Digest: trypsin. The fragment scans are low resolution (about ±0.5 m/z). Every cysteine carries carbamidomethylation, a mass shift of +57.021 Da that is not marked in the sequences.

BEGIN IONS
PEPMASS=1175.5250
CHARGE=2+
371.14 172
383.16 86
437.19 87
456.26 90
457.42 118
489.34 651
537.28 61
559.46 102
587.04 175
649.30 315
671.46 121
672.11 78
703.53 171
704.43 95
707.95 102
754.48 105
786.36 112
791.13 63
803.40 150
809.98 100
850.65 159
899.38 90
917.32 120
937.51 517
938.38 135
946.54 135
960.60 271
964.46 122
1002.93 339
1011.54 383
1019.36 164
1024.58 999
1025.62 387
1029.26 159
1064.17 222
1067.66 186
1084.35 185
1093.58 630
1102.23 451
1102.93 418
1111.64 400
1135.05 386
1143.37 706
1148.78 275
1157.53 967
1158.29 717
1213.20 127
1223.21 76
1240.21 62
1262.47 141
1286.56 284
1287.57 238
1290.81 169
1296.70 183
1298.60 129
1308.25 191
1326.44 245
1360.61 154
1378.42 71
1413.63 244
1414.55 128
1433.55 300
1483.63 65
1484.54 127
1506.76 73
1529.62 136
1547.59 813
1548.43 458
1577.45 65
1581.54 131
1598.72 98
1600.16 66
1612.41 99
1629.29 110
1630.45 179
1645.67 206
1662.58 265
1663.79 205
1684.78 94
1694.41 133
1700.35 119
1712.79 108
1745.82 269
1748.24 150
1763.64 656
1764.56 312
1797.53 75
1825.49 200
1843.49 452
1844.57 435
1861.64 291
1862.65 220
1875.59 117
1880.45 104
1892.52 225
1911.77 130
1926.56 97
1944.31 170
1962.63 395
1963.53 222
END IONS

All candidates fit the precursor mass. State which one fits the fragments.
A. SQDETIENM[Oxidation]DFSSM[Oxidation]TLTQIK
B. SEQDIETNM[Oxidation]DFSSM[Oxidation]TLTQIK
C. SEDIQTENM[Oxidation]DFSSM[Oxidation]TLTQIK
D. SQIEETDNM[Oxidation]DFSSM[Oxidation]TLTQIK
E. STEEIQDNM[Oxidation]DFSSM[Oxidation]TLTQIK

D.

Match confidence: 0.99
Fragment annotation:
371.14	y3-NH3
489.34	y4
587.04	b5
786.36	b7-NH3
917.32	b8
937.51	y8
938.38	y8+i
1011.54	y17(2+)
1024.58	y9
1025.62	y9+i
1286.56	y11
1287.57	y11+i
1326.44	b11
1433.55	y12
1483.63	b13-NH3
1529.62	y13-H2O
1547.59	y13
1548.43	y13+i
1630.45	b14-NH3
1662.58	y14
1763.64	y15
1764.56	y15+i
1861.64	b16
1862.65	b16+i
1962.63	b17
1963.53	b17+i